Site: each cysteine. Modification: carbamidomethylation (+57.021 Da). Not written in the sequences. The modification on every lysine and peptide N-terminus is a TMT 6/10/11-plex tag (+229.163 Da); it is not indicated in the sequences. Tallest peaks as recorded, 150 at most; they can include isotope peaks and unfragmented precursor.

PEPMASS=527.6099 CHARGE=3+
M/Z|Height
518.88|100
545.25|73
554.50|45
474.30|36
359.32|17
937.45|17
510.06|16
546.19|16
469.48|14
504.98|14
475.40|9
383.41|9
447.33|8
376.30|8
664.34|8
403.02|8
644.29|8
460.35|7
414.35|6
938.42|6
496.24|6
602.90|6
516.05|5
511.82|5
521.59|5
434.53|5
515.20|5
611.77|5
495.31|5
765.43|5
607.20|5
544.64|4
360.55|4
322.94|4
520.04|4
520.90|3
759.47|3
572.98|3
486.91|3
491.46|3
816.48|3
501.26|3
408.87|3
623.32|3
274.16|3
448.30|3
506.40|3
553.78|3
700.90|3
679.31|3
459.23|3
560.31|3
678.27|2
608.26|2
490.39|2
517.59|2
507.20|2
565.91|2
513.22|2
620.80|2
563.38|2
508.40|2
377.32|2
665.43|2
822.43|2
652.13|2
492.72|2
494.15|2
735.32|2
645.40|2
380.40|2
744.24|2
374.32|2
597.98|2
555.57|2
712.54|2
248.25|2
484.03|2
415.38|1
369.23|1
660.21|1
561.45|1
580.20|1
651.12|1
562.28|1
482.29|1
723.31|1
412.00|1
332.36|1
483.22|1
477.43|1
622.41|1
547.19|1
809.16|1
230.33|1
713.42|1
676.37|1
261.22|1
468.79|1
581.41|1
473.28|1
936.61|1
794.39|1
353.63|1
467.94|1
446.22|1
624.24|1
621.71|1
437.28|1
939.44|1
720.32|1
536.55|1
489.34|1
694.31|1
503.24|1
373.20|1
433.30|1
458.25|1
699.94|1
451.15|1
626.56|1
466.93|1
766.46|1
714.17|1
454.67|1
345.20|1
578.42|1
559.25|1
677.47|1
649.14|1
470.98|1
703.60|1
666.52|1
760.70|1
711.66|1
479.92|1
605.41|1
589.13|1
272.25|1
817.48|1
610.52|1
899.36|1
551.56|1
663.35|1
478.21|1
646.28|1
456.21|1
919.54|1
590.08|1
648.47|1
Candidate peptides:
1. AISYTGDVADPSR (99%)
Bonds covered: 9 of 12; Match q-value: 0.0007; From protein: Pyruvate carboxylase, mitochondrial (PC, P11498); Residues: 703-715; Residues the ladder does not order: A1-I2, P11-R13
Peak labels:
ion	m/z
y3	359.32
b5^2	383.41
y8^2	408.87
b2	414.35
b2 13C	415.38
y9^2	459.23
b7^2	469.48
y4	474.30
y4 13C	475.40
b3	501.26
b8-18^2	510.06
b8^2	518.88
y5	545.25
y5 13C	546.19
b9^2	554.50
b10^2	611.77
y6	644.29
y6 13C	645.40
b4	664.34
b4 13C	665.43
y7	759.47
b5	765.43
b5 13C	766.46
y8	816.48
y8 13C	817.48
b7	937.45
b7 13C	938.42

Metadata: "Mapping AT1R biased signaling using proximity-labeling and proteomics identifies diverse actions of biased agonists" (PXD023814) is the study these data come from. The sample was prepared from Homo sapiens. Recorded for this sample: material: cells (streptavidin-enriched proximity-labeled proteins); genotype: doxycycline-inducible AT1R-APEX overexpression; extract: biotin-streptavidin enrichment; method: TMT multiplexed labeling, Orbitrap. Digestion enzyme: trypsin. Fragmentation technique: CID. MS2 resolution: low (0.5 m/z tolerance).